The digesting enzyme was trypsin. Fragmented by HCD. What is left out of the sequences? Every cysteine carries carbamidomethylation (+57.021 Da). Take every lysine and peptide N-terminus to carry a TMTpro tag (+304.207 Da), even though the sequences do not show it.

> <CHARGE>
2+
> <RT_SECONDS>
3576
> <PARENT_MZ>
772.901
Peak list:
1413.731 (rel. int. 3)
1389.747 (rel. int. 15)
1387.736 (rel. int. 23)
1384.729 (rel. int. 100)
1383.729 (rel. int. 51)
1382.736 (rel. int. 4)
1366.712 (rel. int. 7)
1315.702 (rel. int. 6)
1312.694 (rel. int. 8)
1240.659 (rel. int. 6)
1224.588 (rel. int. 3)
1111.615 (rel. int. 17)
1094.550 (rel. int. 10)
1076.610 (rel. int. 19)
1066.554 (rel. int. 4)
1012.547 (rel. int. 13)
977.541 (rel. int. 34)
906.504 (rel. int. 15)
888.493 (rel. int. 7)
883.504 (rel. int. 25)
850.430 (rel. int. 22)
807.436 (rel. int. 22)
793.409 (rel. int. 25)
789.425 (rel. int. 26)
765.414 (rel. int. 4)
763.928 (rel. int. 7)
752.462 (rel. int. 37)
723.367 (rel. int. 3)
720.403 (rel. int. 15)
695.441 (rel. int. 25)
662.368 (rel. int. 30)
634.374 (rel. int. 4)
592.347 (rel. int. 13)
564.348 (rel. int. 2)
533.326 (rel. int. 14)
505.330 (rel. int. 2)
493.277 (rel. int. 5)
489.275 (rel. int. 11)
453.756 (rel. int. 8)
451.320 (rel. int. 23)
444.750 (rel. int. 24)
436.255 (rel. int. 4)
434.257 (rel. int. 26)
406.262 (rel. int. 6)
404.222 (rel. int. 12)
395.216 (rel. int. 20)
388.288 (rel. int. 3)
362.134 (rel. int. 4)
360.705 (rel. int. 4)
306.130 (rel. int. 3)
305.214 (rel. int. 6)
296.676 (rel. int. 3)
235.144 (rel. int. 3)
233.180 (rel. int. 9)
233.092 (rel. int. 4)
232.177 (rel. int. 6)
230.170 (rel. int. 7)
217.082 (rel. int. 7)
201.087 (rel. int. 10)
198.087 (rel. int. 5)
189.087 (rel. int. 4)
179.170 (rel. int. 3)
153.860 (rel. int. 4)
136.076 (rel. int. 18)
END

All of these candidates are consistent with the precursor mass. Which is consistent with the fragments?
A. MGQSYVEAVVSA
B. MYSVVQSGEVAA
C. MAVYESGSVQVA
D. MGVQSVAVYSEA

Result: D, MGVQSVAVYSEA. b and y ions matched: 2 for A, 3 for B, 1 for C and 9 for D.

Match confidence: 99%
Fragment annotation:
b7: 977.541
b5-H2O: 789.425
b5: 807.436
b8: 1076.610
Imm-Y: 136.076
b6: 906.504
b4: 720.403
b3: 592.347
y2-H2O: 201.087
b6-H2O: 888.493
whole tag: 305.214
b2: 493.277
b1: 436.255
y3: 306.130
a3: 564.348